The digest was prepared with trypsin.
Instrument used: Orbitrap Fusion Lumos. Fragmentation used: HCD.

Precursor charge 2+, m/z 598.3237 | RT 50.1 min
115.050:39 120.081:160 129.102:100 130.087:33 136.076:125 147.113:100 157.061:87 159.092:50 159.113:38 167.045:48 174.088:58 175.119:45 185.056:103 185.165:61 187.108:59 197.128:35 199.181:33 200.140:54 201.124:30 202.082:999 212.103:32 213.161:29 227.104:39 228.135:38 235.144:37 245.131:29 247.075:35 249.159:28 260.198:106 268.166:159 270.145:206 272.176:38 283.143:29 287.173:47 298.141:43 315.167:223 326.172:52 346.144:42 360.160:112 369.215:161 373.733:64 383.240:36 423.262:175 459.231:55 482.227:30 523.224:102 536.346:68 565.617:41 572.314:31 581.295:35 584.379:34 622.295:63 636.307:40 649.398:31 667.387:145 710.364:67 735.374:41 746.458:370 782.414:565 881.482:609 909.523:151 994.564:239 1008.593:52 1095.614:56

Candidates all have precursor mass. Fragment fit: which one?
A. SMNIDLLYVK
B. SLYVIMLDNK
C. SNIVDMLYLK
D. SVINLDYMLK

C: SNIVDMLYLK. The b and y ion matches total 1 for A, 2 for B, 10 for C and 4 for D.

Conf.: 99%
Annotation: 147.113 = y1; 260.198 = y2; 423.262 = y3; 536.346 = y4; 667.387 = y5; 782.414 = y6; 881.482 = y7; 994.564 = y8; 202.082 = b2; 315.167 = b3; 129.102 = y1-H2O; 130.087 = y1-NH3; 185.056 = b2-NH3; 298.141 = b3-NH3; 174.088 = a2; 287.173 = a3; 185.165 = int(IV-CO); 200.140 = int(NI-CO); 213.161 = int(IV); 228.135 = int(NI); 245.131 = int(ML); 247.075 = int(DM); 346.144 = int(VDM); 360.160 = int(DML); 459.231 = int(IVDM); 523.224 = int(DMLY); 136.076 = immonium Y